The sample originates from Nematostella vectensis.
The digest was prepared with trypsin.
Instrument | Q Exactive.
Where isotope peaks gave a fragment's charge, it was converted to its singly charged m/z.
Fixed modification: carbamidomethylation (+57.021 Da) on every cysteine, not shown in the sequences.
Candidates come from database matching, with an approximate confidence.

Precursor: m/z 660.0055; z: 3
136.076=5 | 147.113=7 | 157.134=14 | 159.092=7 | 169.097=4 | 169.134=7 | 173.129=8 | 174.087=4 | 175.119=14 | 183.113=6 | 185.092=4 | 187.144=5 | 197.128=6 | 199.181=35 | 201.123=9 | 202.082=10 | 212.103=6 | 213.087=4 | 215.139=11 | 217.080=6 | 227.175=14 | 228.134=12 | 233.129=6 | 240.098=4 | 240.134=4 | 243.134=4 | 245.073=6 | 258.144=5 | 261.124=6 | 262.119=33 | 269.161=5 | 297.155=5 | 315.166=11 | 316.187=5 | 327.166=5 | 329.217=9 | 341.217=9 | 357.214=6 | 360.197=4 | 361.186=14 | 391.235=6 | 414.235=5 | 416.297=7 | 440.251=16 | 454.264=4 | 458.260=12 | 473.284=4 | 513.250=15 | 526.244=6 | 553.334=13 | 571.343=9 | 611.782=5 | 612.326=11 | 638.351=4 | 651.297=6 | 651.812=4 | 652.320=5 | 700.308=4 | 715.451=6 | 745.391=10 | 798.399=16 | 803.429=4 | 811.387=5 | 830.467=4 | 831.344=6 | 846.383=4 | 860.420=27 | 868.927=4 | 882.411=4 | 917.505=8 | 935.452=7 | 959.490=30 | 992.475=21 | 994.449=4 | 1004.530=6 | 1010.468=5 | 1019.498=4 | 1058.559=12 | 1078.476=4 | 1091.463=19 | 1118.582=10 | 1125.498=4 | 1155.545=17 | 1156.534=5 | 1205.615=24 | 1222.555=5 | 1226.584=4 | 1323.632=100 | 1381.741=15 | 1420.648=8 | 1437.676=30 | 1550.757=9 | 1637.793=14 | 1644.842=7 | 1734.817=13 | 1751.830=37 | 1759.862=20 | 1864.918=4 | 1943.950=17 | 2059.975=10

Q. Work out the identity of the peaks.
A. {"175.119": "y1", "513.250": "y5", "612.326": "y6", "798.399": "y7", "935.452": "y8", "992.475": "y9", "1155.545": "y10", "1226.584": "y11", "1323.632": "y12", "1437.676": "y13", "1550.757": "y14", "1637.793": "y15", "1751.830": "y16", "1864.918": "y17", "227.175": "b2", "341.217": "b3", "1420.648": "y13-17", "1734.817": "y16-17", "638.351": "b6-17", "199.181": "a2", "297.155": "internal-LNS-18", "315.166": "internal-LNS", "136.076": "Y immonium", "159.092": "W immonium"}

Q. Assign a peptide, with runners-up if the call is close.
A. LLNSLNPAYGHWVGSHGR
Assignment confidence: 99%

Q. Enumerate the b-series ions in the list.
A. b2 and b3.

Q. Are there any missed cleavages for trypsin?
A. There are none.